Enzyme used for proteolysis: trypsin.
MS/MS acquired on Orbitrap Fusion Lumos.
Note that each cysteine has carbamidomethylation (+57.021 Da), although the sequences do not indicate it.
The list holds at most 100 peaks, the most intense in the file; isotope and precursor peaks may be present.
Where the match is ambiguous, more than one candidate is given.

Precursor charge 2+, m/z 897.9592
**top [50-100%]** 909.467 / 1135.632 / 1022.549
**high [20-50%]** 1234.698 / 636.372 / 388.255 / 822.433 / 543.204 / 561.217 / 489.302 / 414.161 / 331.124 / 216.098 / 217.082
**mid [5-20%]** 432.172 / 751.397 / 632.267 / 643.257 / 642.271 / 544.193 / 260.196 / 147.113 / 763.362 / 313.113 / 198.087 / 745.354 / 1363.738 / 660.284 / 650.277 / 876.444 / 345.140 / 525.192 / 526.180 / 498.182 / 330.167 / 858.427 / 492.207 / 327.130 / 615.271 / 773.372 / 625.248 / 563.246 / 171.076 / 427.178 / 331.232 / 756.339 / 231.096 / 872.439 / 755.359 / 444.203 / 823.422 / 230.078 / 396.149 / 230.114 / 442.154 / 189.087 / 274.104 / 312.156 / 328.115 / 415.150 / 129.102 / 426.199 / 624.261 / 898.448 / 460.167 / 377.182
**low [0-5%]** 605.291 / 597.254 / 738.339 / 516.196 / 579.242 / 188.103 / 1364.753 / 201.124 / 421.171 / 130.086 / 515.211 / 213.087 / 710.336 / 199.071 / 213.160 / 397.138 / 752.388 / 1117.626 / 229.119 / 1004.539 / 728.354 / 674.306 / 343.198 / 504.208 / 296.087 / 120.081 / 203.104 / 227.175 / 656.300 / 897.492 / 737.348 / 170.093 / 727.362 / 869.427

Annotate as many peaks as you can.
Imm-F: 120.081
y1-H2O: 129.102
y1-NH3: 130.086
y1: 147.113
int. NT-CO: 188.103
a2: 189.087
int. NT-H2O: 198.087
b2-H2O: 199.071
int. LS: 201.124
int. TE-CO: 203.104
int. TE-H2O: 213.087
int. VL: 213.160
int. NT: 216.098
b2: 217.082
int. LL: 227.175
int. EV: 229.119
int. DN: 230.078
int. TGA: 230.114
int. TE: 231.096
y2: 260.196
int. SAD: 274.104
int. TEV-H2O: 312.156
b3-H2O: 313.113
int. NTE-H2O: 327.130
int. TEV: 330.167
b3: 331.124
y3: 331.232
int. TGAI: 343.198
int. NTE: 345.140
int. FTGA: 377.182
y4: 388.255
b4-H2O: 414.161
b4-NH3: 415.150
int. SADF: 421.171
b4: 432.172
int. DNTE: 460.167
y5: 489.302
b5-H2O: 543.204
b5-NH3: 544.193
b5: 561.217
y6: 636.372
b6-H2O: 642.271
b6-NH3: 643.257
b6: 660.284
y7: 751.397
b7-H2O: 755.359
b7-NH3: 756.339
b7: 773.372
y8: 822.433
b8-NH3: 869.427
y9: 909.467
y10-H2O: 1004.539
y10: 1022.549
y11-H2O: 1117.626
y11: 1135.632
y12: 1234.698
y13: 1363.738
y13 M+1: 1364.753

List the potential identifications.
1. TDNTEVLLSADFTGAIK [0.99]

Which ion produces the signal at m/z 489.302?
Peak at m/z 489.302, assigned y5: the last 5 residues (TGAIK), charge 1+.

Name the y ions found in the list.
y1, y2, y3, y4, y5, y6, y7, y8, y9, y10, y11, y12 and y13.